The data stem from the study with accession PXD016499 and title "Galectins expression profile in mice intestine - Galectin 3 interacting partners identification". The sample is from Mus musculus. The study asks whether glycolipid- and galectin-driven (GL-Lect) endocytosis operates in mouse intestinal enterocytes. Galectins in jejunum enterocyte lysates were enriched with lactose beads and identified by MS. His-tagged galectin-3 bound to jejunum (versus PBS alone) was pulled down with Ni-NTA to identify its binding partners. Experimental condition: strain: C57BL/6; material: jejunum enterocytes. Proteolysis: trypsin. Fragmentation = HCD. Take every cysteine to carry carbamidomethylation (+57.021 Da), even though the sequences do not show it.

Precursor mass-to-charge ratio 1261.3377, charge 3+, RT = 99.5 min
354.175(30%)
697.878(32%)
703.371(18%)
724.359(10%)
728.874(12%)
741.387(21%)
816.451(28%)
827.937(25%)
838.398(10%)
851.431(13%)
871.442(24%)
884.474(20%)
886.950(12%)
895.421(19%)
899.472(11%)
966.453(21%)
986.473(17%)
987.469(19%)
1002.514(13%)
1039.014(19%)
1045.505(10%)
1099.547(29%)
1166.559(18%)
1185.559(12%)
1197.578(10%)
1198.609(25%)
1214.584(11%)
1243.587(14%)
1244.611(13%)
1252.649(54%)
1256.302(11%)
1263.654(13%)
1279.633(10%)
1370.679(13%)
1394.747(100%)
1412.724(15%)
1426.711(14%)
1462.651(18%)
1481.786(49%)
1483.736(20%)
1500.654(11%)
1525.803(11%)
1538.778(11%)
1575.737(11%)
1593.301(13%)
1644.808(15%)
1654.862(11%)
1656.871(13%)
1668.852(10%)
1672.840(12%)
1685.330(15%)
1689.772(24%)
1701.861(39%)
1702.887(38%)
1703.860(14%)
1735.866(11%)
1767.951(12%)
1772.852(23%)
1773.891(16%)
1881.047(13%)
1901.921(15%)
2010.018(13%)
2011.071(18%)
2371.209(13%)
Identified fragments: {"871.442": "y7", "986.473": "y8 +D", "1099.547": "y9 +I", "1198.609": "y10 +V", "1394.747": "y12 +PV", "697.878": "y12++", "1481.786": "y13 +S", "741.387": "y13++", "1644.808": "y14 +Y", "1701.861": "y15 +G", "851.431": "y15++", "886.950": "y16++ +A", "1901.921": "y17 +E", "1656.871": "y31++", "1685.330": "y32++ +G", "1735.866": "y33++ +T", "1412.724": "b15", "1525.803": "b16 +L", "1654.862": "b17 +E", "827.937": "b17++", "1767.951": "b18 +L", "884.474": "b18++", "1881.047": "b19 +L", "1703.860": "b33-NH3++", "987.469": "y8 13C"}
Proposed sequence: VLVTGGAGYIGSHTVLELLEAGYSPVVIDNFHNAIR
Confidence: 0.90
Other candidates: none
Chemical formula: C172H269N45O51 | Monoisotopic mass: 3780.9839 Da | Mass error: +1.9 ppm | Intensity explained: 47% | Bonds covered: 17 of 35 | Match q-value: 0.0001 | Protein match: UDP-glucose 4-epimerase (Gale, Q8R059) | Location: 4-39 | Order taken from the database: V1-V3, G6-V15, P25-V26, N30-R36